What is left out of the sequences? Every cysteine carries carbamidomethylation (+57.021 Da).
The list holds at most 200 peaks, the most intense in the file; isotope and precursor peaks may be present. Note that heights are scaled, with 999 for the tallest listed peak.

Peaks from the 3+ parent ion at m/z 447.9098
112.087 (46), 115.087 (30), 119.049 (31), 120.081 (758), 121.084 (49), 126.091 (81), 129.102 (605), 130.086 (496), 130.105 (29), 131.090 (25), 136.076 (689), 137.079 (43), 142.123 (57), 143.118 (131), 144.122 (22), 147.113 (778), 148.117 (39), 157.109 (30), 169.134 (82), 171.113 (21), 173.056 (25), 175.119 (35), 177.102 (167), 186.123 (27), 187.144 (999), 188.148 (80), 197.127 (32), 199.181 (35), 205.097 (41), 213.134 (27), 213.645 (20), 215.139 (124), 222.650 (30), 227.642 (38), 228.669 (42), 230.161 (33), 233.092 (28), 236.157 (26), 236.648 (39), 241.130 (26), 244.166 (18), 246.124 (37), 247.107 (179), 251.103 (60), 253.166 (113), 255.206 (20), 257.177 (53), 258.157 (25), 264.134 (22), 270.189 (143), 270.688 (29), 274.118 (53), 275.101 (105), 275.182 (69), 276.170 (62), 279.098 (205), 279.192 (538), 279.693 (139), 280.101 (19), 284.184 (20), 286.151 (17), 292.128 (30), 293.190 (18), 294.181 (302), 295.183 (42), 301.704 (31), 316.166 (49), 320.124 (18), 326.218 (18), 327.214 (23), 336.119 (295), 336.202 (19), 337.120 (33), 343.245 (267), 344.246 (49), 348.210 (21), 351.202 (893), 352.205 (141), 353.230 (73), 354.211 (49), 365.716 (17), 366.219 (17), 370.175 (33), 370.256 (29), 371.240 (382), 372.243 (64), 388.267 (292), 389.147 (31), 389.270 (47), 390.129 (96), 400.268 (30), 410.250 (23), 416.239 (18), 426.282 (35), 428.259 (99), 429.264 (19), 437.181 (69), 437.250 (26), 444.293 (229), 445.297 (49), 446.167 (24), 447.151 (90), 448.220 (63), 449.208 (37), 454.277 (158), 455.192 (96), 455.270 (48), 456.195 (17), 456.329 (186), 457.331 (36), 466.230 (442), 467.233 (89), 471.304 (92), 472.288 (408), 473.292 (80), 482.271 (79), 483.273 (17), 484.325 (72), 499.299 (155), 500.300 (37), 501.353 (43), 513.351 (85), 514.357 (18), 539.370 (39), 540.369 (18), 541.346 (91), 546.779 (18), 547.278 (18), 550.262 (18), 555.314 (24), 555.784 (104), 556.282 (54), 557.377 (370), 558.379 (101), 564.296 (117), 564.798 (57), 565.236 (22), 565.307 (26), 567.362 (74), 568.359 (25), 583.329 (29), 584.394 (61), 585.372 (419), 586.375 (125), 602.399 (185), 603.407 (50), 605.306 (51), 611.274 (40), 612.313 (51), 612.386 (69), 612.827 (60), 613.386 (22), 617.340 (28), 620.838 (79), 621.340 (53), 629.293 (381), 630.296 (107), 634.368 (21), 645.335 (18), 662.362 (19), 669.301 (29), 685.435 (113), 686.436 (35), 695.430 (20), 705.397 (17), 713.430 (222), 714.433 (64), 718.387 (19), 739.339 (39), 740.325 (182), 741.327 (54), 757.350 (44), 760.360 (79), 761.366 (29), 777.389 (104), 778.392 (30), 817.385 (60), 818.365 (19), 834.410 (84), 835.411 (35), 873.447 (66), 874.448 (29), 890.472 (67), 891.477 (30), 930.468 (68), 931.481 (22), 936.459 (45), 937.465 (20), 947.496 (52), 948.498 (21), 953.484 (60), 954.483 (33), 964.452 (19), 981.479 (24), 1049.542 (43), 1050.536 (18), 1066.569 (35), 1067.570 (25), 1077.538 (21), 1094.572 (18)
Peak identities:
| m/z | ion |
|---|---|
| 187.144 | a(2)+ |
| 351.202 | y(3)+ |
| 147.113 | y(1)+ |
| 120.081 | imm F |
| 136.076 | imm Y |
| 129.102 | y(1)-H2O+ |
| 130.086 | y(1)-NH3+ |
| 466.230 | y(4)+ |
| 585.372 | b(5)+ |
| 472.288 | b(4)+ |
| 371.240 | b(3)+ |
| 629.293 | y(5)+ |
| 557.377 | a(5)+ |
| 294.181 | y(2)+ |
| 336.119 | YDG internal |
| 343.245 | a(3)+ |
| 444.293 | a(4)+ |
| 713.430 | b(6)+ |
| 279.098 | YD internal |
| 740.325 | y(6)-NH3+ |
| 177.102 | GF-CO internal |
| 454.277 | b(4)-H2O+ |
| 499.299 | RTLQ internal |
| 352.205 | y(3)+ 13C |
| 586.375 | b(5)+ 13C |
| 215.139 | b(2)+ |
| 564.296 | y(9)++ |
| 685.435 | a(6)+ |
| 630.296 | y(5)+ 13C |
| 555.784 | y(9)-NH3++ |
| 558.379 | a(5)+ 13C |
| 467.233 | y(4)+ 13C |
| 473.292 | b(4)+ 13C |
| 188.148 | a(2)+ 13C |
| 620.838 | y(10)++ |
| 567.362 | b(5)-H2O+ |
| 353.230 | b(3)-H2O+ |
| 484.325 | LRTL internal |
| 372.243 | b(3)+ 13C |
| 714.433 | b(6)+ 13C |
| 448.220 | y(4)-H2O+ |
| 276.170 | y(2)-H2O+ |
| 251.103 | YD-CO internal |
| 564.798 | y(9)++ 13C |
| 556.282 | y(9)-NH3++ 13C |
| 741.327 | y(6)-NH3+ 13C |
| 621.340 | y(10)++ 13C |
| 445.297 | a(4)+ 13C |
| 121.084 | imm F 13C |
| 354.211 | b(3)-NH3+ |
| 344.246 | a(3)+ 13C |
| 112.087 | imm R-NH3 |
| 757.350 | y(6)+ |
| 137.079 | imm Y 13C |
| 295.183 | y(2)+ 13C |
| 205.097 | GF internal |
| 739.339 | y(6)-H2O+ |
| 236.648 | b(4)++ |
| 148.117 | y(1)+ 13C |
| 227.642 | b(4)-H2O++ |
| 500.300 | RTLQ internal 13C |
| 686.436 | a(6)+ 13C |
| 337.120 | YDG internal 13C |
| 230.161 | RT-CO internal |
| 370.175 | y(6)-H2O++ |
| 197.127 | b(2)-H2O+ |
| 292.128 | QY internal |
| 130.105 | y(1)-H2O+ 13C |
| 186.123 | b(3)++ |
| 568.359 | b(5)-H2O+ 13C |
| 258.157 | RT internal |
| 173.056 | DG internal |
| 131.090 | y(1)-NH3+ 13C |
| 264.134 | QY-CO internal |
| 348.210 | b(6)-H2O++ |
| 284.184 | b(5)-H2O++ |
| 280.101 | YD internal 13C |
| 293.190 | b(5)++ |
| 320.124 | DGF internal |
Proposed sequence: TLRTLQYDGFK (very strong, 99%)
Modified residues: none | Share of listed intensity explained: 67% | Neutral mass: 1340.708 Da | Residues the ladder does not order: none

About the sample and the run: The sample: run type: standard. Fragmentation type: HCD. Origin: chemical peptide synthesis.